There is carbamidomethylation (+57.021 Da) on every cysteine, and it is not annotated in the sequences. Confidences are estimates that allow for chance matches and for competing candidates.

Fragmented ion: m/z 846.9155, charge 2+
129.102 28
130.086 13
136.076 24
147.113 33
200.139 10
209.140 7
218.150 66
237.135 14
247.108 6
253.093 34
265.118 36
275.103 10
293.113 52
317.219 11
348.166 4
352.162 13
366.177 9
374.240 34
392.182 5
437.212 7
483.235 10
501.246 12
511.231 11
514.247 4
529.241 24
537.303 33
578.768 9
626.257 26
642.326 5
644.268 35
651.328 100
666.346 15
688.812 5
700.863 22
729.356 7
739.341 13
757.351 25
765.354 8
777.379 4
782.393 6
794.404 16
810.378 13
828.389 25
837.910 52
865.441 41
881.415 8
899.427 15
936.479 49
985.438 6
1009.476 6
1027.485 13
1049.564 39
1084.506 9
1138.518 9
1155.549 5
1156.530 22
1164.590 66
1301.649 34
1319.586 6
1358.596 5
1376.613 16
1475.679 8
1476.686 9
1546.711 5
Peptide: EYVHDLAAQEYGVAK
Chance of being right: 0.99
Calculated monoisotopic mass: 1691.8155 Da
Mass error: +0.6 ppm
Intensity explained: 97%
Bond coverage: 14 of 14
Protein: Leucine--tRNA ligase (leuS, Q7N755)
Location: 823-837
Residues the ladder does not order: none
Assigned peaks: 147.113 y1 +K; 218.150 y2 +A; 317.219 y3 +V; 374.240 y4 +G; 537.303 y5 +Y; 666.346 y6 +E; 794.404 y7 +Q; 865.441 y8 +A; 936.479 y9 +A; 1049.564 y10 +L; 1164.590 y11 +D; 1301.649 y12 +H; 651.328 y12(2+); 700.863 y13(2+) +V; 782.393 y14(2+) +Y; 293.113 b2 +EY; 392.182 b3 +V; 529.241 b4 +H; 644.268 b5 +D; 757.351 b6 +L; 828.389 b7 +A; 899.427 b8 +A; 1027.485 b9 +Q; 514.247 b9(2+); 1156.530 b10 +E; 578.768 b10(2+); 1319.586 b11 +Y; 1376.613 b12 +G; 688.812 b12(2+); 1475.679 b13 +V; 1546.711 b14 +A; 129.102 y1-H2O; 130.086 y1-NH3; 200.139 y2-H2O; 777.379 y7-NH3; 642.326 y12-H2O(2+); 275.103 b2-H2O; 511.231 b4-H2O; 626.257 b5-H2O; 739.341 b6-H2O; 810.378 b7-H2O; 881.415 b8-H2O; 1009.476 b9-H2O; 1138.518 b10-H2O; 1358.596 b12-H2O; 765.354 b14-NH3(2+); 265.118 a2; 501.246 a4; 729.356 a6; 837.910 parent-H2O(2+); 209.140 VH-CO internal; 237.135 VH internal; 253.093 HD internal; 352.162 VHD internal; 366.177 HDL internal; 437.212 HDLA internal; 136.076 Imm-Y; 1476.686 b13 M+1

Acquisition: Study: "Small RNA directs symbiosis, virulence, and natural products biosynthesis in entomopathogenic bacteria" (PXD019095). The sample comes from Photorhabdus laumondii. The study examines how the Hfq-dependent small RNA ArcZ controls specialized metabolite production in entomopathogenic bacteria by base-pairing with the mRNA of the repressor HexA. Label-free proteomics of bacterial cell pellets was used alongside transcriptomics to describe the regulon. enzyme=trypsin. The instrument in this experiment was Q Exactive.